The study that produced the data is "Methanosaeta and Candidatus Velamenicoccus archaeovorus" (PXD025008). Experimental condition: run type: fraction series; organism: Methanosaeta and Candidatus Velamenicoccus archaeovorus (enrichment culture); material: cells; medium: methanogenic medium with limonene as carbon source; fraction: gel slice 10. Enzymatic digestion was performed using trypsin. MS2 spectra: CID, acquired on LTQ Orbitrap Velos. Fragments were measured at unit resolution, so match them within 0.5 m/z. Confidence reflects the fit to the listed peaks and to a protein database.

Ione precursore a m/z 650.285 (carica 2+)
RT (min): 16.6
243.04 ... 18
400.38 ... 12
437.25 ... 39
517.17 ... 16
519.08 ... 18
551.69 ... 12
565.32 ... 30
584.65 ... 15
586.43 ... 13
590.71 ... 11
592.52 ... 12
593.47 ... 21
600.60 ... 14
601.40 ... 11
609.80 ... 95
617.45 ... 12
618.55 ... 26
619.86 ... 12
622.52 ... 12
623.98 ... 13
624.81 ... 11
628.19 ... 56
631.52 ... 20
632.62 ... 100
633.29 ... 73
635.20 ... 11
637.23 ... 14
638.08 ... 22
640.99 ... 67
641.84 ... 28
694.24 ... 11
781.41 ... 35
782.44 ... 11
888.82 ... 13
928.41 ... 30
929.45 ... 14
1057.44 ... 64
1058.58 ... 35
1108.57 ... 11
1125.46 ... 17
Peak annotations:
m/z 437.25: y3 +YVR
m/z 565.32: y4 +Q
m/z 694.24: y5 +E
m/z 781.41: y6 +S
m/z 928.41: y7 +M[+15.9949]
m/z 1057.44: y8 +E
m/z 593.47: y9++ +Q
m/z 243.04: b2 +NQ
m/z 519.08: b4 +EM[+15.9949]
m/z 1125.46: b9
m/z 640.99: parent-H2O++
m/z 782.44: y6 iso1
m/z 929.45: y7 iso1
m/z 1058.58: y8 iso1
Interpretation: NQEM[+15.9949]SEQYVR
Posterior probability: 99%
PTMs: oxidation on M4
Calculated mass: 1298.5561 Da
Backbone bonds with an ion: 8 of 9
Residues whose order the peaks leave open: Y8-V9